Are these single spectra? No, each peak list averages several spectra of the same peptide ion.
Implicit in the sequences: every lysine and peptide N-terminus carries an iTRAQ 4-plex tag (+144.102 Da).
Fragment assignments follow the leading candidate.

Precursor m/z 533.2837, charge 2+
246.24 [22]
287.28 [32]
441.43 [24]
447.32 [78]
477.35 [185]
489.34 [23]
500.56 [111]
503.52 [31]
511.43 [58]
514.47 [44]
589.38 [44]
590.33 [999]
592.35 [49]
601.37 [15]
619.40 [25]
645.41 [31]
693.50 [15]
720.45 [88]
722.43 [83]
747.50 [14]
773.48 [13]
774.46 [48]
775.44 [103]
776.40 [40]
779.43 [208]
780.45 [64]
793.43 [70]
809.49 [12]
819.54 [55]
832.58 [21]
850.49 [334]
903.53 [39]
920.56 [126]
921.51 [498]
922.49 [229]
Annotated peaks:
m/z 722.43: y5
m/z 779.43: y6
m/z 850.49: y7
m/z 287.28: b2
m/z 590.33: b5
m/z 775.44: b7
m/z 832.58: y7-H2O
m/z 447.32: a4
m/z 619.40: a6
m/z 776.40: b7 13C
m/z 780.45: y6 13C
Best hit: AAGMDGQK - secure, 98%
Modified residues: only the fixed ones | Monoisotopic mass: 1064.5528 Da | Matched intensity: 52% | Backbone bonds with an ion: 5 of 7 | From protein: V-type proton ATPase catalytic subunit A (VHA-A, O23654) | Species: Arabidopsis thaliana | Stretches of unproven order: M4-D5, G6-Q7

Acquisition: The sample originates from Arabidopsis thaliana. Precursor fragmentation: CID. Expect fragment mass errors of up to 0.5 m/z.